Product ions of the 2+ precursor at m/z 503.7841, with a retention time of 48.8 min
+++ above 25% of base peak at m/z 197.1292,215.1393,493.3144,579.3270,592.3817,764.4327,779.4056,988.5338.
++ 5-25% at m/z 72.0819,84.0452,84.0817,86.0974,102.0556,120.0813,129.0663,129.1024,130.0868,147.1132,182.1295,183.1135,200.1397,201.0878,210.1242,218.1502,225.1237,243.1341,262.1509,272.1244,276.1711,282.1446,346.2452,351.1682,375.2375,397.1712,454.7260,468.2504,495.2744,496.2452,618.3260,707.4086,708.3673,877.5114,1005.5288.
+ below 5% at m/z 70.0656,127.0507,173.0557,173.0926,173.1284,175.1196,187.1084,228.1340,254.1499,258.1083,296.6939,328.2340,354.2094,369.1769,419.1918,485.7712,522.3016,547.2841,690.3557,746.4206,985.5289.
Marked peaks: 72.0819 immonium V, 84.0452 immonium E-H2O, 84.0817 immonium K-NH3, 86.0974 immonium L/I, 102.0556 a1, 120.0813 immonium F, 129.1024 y1-H2O, 130.0868 y1-NH3, 147.1132 y1, 173.0557 int. GD, 200.1397 y2-H2O, 215.1393 a2, 218.1502 y2, 225.1237 b2-H2O, 243.1341 b2, 272.1244 int. GDV, 276.1711 int. FK, 282.1446 b3-H2O, 296.6939 y5 2+, 328.2340 y3-H2O, 346.2452 y3, 354.2094 y6 2+, 397.1712 b4-H2O, 419.1918 int. GDVF, 493.3144 y4, 495.2744 parent-NH3 2+, 496.2452 b5-H2O, 592.3817 y5, 707.4086 y6, 746.4206 y7-H2O, 764.4327 y7, 877.5114 y8
Likeliest peptide: EIGDVFKAK
How sure: 99%
Not ruled out: none
Mods: none
Chemical formula: C46H75N11O14
Theoretical neutral mass: 1005.5495 Da
Mass error: +4.1 ppm
Matched intensity: 56%
From protein: Sorting and assembly machinery component 50 homolog (SAMM50, Q9Y512)
Location: 66-74
Taxon: Homo sapiens
Measured neutral mass: 1005.554 Da
Residues the ladder does not order: none
Probably co-isolated: QVAEGFISR (2+, m/z 503.77): 175.1196 y1, 228.1340 b2, 262.1509 y2, 375.2375 y3, 522.3016 y4, 579.3270 y5, 708.3673 y6, 779.4056 y7

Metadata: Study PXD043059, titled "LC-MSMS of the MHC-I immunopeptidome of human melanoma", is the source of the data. The sample was prepared from Homo sapiens. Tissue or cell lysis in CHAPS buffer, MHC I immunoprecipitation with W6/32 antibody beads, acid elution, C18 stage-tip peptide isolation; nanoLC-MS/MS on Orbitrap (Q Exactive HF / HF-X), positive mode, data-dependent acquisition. Experimental condition: extract: MHC class I immunoprecipitated peptides. The peptides under study were measured in the absence of a protease digestion step.